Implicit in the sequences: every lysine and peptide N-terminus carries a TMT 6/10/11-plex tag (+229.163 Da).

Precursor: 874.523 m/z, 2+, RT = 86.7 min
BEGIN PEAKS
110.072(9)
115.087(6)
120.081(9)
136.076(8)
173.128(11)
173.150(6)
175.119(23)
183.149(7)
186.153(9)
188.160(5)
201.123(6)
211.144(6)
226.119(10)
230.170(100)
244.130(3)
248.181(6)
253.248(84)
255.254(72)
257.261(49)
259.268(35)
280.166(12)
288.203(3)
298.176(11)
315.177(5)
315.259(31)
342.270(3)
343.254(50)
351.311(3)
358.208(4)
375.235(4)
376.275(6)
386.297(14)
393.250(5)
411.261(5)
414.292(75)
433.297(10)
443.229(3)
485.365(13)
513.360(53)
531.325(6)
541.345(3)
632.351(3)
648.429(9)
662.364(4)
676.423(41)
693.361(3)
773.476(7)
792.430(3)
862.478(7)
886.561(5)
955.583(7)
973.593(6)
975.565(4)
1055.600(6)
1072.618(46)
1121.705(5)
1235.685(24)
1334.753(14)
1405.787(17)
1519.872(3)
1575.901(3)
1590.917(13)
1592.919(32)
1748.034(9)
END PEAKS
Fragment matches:
175.119 → y1
288.203 → y2
375.235 → y3
531.325 → y5
662.364 → y6
862.478 → y8
975.565 → y9
1072.618 → y10
1235.685 → y11
1334.753 → y12
1405.787 → y13
343.254 → b1
414.292 → b2
513.360 → b3
676.423 → b4
773.476 → b5
886.561 → b6
973.593 → b7
358.208 → y3-NH3
1055.600 → y10-NH3
955.583 → b7-H2O
315.259 → a1
386.297 → a2
485.365 → a3
648.429 → a4
1748.034 → prec
173.128 → internal-LS-CO
183.149 → internal-PL-CO
201.123 → internal-LS
211.144 → internal-PL
226.119 → internal-GVS-H2O
244.130 → internal-GVS
280.166 → internal-PLS-H2O
298.176 → internal-PLS
411.261 → internal-PLSL
136.076 → immonium Y
230.170 → cleaved tag
Peptide call: LAVYPLSLMGVSIR (confidence 0.99)
Formula: C78[13C]4H139N18[15N]O20S | Intensity explained: 63% | Backbone bonds with an ion: 12 of 13 | Source protein: Isocitrate lyase (KIW84_036285, A0A9D4Y472) | Location: 242-255 | Taxon: Pisum sativum | Neutral mass: 1747.031 Da

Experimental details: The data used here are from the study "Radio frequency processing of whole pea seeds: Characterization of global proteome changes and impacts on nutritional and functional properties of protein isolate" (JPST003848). The sample was obtained from Lathyrus oleraceus subsp. oleraceus. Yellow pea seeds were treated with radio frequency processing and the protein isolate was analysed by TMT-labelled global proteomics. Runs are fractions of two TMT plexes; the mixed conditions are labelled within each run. Experimental condition: material: seed protein isolate. Protease: trypsin. The spectra were recorded on Q Exactive.